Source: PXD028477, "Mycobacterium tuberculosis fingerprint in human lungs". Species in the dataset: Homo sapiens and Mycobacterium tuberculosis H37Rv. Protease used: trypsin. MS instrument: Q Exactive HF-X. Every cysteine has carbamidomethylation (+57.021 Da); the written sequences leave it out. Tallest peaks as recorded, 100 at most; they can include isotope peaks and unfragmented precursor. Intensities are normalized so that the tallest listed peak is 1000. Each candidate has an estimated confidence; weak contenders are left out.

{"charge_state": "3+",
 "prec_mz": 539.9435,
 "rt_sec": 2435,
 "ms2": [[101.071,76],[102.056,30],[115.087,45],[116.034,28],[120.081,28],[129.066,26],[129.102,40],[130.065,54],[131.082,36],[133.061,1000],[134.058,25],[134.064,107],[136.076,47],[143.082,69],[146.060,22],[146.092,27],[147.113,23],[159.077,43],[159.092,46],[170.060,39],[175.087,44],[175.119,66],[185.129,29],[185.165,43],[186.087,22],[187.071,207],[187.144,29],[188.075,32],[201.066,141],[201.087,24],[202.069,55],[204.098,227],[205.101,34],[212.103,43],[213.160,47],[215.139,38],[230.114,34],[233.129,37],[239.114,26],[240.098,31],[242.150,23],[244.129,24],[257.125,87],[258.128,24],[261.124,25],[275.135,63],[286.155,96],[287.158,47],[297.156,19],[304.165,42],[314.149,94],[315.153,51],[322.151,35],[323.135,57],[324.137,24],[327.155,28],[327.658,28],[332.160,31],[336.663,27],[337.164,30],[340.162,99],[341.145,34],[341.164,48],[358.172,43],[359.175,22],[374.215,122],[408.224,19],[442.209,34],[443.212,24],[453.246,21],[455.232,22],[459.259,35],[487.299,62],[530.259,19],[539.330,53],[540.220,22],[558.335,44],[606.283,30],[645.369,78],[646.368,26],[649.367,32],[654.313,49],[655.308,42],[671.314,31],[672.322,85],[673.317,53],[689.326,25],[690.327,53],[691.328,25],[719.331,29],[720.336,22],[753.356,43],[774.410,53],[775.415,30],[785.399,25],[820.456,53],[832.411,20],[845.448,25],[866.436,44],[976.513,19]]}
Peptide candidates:
1. SATQAAAATAESALGAAR (fairly high)
Modified residues: none
Molecular formula: C65H112N22O26
Monoisotopic mass: 1616.8118 Da
Precursor mass error: -1.9 ppm
Intensity explained: 14%
Bonds covered: 9 of 17
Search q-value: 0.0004
Stretches of unproven order: S1-A2, T3-A6, A7-T9, G15-A17
Marked peaks:
immonium Q	101.071
immonium E	102.056
a2	131.082
b2	159.077
y1	175.119
y4	374.215
y5	487.299
b6	530.259
y6	558.335
y7	645.369
y7 13C	646.368
b8-NH3	655.308
y8	774.410
y8 13C	775.415
y9	845.448